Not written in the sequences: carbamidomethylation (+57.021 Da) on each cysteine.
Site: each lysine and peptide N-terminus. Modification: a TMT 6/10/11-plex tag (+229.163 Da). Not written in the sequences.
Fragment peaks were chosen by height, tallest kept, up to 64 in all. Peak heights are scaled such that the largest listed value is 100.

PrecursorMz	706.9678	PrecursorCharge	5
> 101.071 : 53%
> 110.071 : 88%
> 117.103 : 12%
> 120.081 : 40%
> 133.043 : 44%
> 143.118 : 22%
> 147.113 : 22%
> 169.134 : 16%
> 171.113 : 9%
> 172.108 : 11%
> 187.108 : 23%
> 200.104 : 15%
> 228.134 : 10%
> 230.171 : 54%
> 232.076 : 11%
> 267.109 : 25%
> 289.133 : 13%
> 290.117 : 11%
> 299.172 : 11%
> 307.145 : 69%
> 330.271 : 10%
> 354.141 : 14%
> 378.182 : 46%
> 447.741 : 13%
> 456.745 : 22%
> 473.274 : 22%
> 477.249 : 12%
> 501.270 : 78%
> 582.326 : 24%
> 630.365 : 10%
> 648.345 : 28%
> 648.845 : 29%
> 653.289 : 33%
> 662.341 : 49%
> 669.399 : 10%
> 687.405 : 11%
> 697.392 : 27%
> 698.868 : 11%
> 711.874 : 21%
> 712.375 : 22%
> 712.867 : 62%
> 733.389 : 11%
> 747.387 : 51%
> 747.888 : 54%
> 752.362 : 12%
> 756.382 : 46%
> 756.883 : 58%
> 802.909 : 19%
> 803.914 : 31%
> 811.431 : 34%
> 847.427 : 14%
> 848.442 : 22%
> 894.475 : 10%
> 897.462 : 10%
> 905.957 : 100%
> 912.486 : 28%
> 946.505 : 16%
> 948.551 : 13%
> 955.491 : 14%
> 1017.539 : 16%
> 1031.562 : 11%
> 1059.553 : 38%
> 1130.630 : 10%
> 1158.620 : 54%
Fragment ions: 101.071 [imm. Q], 110.071 [imm. H], 230.171 [intact tag], 289.133 [y2-NH3], 662.341 [y5], 747.888 [y12²⁺], 803.914 [b10²⁺], 1158.620 [y9]
Candidate sequences:
  DKLESEMEDAYHEHQANLLRQDLMR at M+1, 35%
  HQIEEEFDRRAFQSVFEVVAAPGSPYHR, 10%
  something else, 55%

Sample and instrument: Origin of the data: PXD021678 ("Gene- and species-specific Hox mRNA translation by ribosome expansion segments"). This one is from Mus musculus. Sample conditions: strain: C3H/10T1/2; material: cell lysate; extract: 4xS1m aptamer RNA pulldown, RNase A eluate. Digestion of the proteins employed trypsin. The spectra come from LTQ Orbitrap Elite, and fragmentation was by HCD.